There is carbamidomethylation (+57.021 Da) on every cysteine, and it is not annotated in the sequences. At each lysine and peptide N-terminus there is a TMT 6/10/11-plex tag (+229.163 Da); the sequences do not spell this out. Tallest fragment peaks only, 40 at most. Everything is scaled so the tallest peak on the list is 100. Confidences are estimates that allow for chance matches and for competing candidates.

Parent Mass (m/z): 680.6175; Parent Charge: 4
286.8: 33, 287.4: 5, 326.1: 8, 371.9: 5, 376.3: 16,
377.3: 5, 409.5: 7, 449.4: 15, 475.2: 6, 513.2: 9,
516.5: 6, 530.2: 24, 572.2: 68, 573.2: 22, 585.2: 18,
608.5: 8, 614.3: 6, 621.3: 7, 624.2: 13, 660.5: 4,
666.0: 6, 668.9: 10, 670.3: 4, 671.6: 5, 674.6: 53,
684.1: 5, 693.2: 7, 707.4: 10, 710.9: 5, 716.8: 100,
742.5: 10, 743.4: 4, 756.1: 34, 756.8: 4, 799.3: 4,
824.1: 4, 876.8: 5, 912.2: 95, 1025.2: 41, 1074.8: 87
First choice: TLTLNCVNPEHENAPEVPVK, 90%
Modifications: only the fixed ones | Chemical formula: C113[13C]8H197N29[15N]2O37S | Precursor mass error: -0.3 ppm | Explained intensity: 59% | Backbone bonds with an ion: 7 of 19 | Protein match: Plexin-A1 (Plxna1, P70206) | Location: 1500-1519 | Taxon: Mus musculus | Order not shown by the fragments: T1-E10, H11-N13, P15-E16
Peak identities: 286.8 y3++, 376.3 y1, 377.3 y1 M+1, 449.4 y6++, 475.2 y2, 572.2 y3, 573.2 y3 M+1, 666.0 y10-H2O++, 671.6 y4, 674.6 y10++, 876.8 b13++, 912.2 b14++, 1025.2 b16++, 1074.8 b17++

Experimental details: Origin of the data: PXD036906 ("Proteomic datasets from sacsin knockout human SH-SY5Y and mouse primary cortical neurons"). The material is from Mus musculus. The enzyme used for digestion was trypsin. MS/MS fragmentation: CID. Fragment tolerance: 0.5 m/z.